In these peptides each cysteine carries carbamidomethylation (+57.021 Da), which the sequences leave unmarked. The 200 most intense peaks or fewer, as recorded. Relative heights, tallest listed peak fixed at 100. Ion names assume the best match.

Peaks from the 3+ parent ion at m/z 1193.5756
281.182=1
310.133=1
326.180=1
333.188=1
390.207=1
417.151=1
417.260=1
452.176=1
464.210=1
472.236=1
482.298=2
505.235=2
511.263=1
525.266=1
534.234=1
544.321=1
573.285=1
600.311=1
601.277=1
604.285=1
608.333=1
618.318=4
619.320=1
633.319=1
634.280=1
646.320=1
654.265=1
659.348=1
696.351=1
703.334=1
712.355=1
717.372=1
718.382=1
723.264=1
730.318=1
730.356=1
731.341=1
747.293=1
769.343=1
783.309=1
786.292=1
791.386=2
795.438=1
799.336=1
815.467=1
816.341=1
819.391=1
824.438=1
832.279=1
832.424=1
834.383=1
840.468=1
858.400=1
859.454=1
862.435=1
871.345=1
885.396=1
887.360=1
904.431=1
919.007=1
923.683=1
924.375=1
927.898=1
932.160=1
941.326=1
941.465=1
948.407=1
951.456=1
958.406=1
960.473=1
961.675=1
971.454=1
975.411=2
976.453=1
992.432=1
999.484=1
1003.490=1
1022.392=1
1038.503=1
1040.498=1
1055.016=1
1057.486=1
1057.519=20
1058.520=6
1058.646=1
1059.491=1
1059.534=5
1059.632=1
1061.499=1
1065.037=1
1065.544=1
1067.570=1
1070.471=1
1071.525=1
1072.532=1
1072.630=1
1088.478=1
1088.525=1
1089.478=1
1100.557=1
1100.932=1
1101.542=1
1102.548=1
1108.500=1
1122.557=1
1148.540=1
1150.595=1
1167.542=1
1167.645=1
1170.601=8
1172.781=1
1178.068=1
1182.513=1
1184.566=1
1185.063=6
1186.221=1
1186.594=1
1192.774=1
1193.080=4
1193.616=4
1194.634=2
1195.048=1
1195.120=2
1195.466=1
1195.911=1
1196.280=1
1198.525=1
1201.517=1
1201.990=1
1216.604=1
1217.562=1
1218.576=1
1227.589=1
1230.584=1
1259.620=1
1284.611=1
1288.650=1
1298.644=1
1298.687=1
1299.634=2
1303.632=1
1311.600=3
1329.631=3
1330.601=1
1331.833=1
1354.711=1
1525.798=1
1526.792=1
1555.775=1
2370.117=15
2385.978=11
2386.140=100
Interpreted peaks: 333.188 y(3); 390.207 y(4); 505.235 y(5); 618.318 y(6); 960.473 y(9); 1057.519 y(10); 1170.601 y(11); 1298.644 y(12); 1526.792 y(14); 600.311 y(6)-H2O; 1040.498 y(10)-NH3; 573.285 int WLLC; 619.320 y(6) isotope; 1058.520 y(10) isotope
Possible sequences: {"TYNWLLCPKGEALTEEM(+15.99)DIQLPENVIDGSAR": "60%"}
Observed mass: 3577.705 Da

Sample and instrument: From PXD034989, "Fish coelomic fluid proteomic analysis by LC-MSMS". Cleavage enzyme: trypsin. Instrument | timsTOF Pro.